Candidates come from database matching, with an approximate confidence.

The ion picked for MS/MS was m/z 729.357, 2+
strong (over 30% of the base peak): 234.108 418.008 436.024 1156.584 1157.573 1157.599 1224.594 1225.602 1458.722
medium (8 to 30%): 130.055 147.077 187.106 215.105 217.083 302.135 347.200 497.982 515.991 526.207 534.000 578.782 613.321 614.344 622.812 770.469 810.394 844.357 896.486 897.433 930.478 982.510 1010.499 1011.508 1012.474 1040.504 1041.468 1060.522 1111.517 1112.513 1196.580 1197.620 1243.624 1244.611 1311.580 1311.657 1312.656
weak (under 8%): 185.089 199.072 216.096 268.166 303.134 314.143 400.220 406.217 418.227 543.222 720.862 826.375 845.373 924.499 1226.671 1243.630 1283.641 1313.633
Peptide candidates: no confident match
Precursor neutral mass: 1456.699 Da

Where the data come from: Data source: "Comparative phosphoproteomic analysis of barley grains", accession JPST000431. Sample conditions: organism: Hordeum vulgare; material: seed embryo; extract: phosphopeptide enrichment (HAMMOC). Cleaved with trypsin. Mass spectrometer: TripleTOF 5600.